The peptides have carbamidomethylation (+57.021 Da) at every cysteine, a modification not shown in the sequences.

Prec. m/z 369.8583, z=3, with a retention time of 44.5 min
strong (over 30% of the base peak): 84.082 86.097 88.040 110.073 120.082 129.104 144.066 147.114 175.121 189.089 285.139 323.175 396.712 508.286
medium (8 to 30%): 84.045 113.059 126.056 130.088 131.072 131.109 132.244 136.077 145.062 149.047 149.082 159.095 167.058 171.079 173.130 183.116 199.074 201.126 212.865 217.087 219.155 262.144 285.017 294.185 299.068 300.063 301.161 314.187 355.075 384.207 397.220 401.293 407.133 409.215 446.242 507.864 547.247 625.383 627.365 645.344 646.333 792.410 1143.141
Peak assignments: imm(F) = 120.082; imm(K-NH3) = 84.082; y5 2+ = 323.175; y1 = 147.114; y1-H2O = 129.104; a2 = 189.089; a1 = 88.040; imm(H) = 110.073; y6 2+ = 396.712; y4 = 508.286; y1-NH3 = 130.088; y5 = 645.344; y3 = 409.215; int. VFH = 384.207; y7 2+ = 446.242; y2 = 262.144; b2 = 217.087; y6 = 792.410; b2-H2O = 199.074
Best match: DTVFHVFDK
P(correct): 99%
Other candidates: none
Share of listed intensity explained: 49%; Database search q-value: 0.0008; Protein's organism: Homo sapiens; Measured neutral mass: 1106.553 Da; Specificity: one end was not made by the enzyme; Order not shown by the fragments: D1-T2

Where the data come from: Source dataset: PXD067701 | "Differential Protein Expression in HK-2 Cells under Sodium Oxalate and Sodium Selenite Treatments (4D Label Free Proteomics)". The biological material was derived from Homo sapiens. Experimental condition: strain: HK-2; material: cells. The protease used was trypsin. The measurements used Q Exactive as the mass spectrometer and HCD for fragmentation.